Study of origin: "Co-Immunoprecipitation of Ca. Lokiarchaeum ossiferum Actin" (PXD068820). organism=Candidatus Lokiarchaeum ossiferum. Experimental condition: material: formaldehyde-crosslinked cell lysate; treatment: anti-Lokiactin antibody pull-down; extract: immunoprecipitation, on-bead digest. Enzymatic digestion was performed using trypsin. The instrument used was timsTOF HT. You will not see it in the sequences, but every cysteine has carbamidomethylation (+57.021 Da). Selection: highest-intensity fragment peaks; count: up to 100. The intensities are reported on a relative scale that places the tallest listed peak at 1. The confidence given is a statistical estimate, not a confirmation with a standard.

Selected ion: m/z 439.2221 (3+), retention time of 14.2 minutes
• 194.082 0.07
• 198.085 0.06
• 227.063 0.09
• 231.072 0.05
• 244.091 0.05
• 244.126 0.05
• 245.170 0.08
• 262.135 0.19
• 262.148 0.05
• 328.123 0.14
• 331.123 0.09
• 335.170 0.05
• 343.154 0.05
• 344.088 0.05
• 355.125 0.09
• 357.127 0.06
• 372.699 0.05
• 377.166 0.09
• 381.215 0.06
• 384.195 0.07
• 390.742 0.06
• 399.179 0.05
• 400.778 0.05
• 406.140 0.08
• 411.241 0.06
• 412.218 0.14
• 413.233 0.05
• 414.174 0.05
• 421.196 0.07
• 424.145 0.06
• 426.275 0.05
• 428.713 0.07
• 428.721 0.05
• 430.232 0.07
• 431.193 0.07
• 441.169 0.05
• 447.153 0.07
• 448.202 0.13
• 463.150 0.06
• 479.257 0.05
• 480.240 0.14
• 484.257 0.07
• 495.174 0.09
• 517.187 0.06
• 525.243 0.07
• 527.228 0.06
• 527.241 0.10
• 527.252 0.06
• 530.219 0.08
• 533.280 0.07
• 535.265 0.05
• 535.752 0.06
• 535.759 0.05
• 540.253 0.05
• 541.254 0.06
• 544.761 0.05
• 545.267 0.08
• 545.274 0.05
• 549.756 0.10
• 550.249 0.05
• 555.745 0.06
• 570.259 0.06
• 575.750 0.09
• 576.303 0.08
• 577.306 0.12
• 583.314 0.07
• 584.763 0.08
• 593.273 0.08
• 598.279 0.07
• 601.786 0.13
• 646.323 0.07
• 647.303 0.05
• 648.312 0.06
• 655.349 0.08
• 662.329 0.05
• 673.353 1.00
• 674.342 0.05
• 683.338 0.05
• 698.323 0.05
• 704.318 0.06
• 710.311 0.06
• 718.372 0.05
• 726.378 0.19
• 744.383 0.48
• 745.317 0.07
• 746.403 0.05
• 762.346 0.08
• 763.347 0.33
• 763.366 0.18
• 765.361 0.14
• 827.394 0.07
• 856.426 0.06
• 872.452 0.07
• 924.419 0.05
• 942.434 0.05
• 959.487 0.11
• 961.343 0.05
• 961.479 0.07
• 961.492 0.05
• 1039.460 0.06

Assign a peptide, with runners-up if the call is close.
LNESQAPKADN[Deamidated]K 0.99

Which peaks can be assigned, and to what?
262.135 -> y2; 331.123 -> int NES; 372.699 -> y7++; 377.166 -> y3; 412.218 -> int PKAD; 448.202 -> y4; 480.240 -> y9++; 535.759 -> y10-H2O++; 544.761 -> y10++; 576.303 -> y5; 593.273 -> y11-NH3++; 601.786 -> y11++; 655.349 -> y6-H2O; 673.353 -> y6; 726.378 -> y7-H2O; 744.383 -> y7; 872.452 -> y8; 942.434 -> y9-NH3; 959.487 -> y9

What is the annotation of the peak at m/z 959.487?
m/z 959.487 is y9: the last 9 residues (SQAPKADNK), charge 1+.

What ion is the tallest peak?
m/z 673.353 is labelled y6, which refers to the last 6 residues (PKADNK), charge 1+.

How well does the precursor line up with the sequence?
Compared with the calculated m/z (439.2211), the error amounts to +2.2 ppm.